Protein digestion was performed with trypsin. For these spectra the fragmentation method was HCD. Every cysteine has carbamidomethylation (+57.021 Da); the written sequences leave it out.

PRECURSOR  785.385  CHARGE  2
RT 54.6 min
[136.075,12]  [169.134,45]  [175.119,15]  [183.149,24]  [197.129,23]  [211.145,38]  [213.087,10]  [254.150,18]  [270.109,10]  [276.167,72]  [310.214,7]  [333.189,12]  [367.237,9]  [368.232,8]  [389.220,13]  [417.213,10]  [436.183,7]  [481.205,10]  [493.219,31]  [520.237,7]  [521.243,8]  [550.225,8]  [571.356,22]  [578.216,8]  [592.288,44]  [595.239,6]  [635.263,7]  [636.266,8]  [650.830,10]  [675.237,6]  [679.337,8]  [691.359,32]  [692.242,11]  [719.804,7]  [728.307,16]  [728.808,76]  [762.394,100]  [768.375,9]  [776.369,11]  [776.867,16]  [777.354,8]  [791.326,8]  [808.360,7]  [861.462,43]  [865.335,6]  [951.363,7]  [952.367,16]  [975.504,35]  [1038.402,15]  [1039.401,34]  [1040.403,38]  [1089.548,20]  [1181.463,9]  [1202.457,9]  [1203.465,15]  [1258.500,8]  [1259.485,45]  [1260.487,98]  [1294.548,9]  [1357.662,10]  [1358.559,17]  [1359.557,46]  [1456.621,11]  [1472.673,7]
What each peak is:
y1 +R: 175.119
y3 +SA: 333.189
y4 +C: 493.219
y5 +V: 592.288
y6 +V: 691.359
y7 +A: 762.394
y8 +V: 861.462
y9 +N: 975.504
y10 +N: 1089.548
y12++ +PN: 650.830
y13 +G: 1357.662
y13++: 679.337
b2 +PD: 213.087
b3 +G: 270.109
b5 +PN: 481.205
b8 +NNV: 808.360
b6-NH3: 578.216
b8-NH3: 791.326
p-H2O++: 776.369
p-NH3++: 776.867
Proposed sequence: PDGPNNNVAVVCSAR
Confidence: fairly high
Runners-up: none
Modifications: only the fixed ones | Elemental formula: C63H104N22O23S | Monoisotopic mass: 1568.7365 Da | Intensity explained: 34% | Cleavages seen: 11 of 14 | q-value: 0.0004 | Precursor neutral mass: 1568.755 Da | Stretches of unproven order: P1-D2, P4-N5, S13-A14